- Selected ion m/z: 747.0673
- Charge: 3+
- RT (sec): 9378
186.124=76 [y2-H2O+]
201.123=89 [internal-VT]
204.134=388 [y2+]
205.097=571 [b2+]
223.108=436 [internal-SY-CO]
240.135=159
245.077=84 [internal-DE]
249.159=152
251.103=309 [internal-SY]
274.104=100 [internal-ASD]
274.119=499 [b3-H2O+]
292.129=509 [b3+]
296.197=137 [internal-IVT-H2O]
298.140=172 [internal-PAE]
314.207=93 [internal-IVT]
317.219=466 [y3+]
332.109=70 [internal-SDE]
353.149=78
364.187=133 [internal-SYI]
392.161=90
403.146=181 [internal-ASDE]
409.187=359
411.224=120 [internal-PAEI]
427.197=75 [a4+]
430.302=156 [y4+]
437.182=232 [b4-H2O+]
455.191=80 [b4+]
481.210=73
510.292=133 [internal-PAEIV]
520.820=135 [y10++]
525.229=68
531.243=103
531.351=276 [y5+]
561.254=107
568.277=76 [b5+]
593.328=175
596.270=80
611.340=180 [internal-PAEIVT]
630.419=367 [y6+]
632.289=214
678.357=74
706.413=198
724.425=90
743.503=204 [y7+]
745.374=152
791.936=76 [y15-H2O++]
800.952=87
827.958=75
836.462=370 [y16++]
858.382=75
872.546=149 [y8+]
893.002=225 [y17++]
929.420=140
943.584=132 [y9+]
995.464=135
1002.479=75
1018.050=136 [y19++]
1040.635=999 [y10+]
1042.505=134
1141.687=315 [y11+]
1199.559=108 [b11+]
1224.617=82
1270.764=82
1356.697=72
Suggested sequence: GFSYIASDEKTPAEIVTILGK
Estimated confidence: 0.99
Mods: none | Calculated monoisotopic mass: 2238.1784 Da | Error: +0.8 ppm | Backbone bonds with an ion: 14 of 20 | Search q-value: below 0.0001 | Protein match: NmrA-like domain-containing protein (CT1084, Q8KDG6) | Residues: 199-219 | Precursor neutral mass: 2238.180 Da

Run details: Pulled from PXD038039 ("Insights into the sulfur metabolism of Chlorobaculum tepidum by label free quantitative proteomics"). The material is from Chlorobaculum tepidum TLS. Sample conditions: material: whole cell lysate; time: 40 hours post incubation. The proteins underwent trypsin digestion. How were the ions fragmented? By HCD.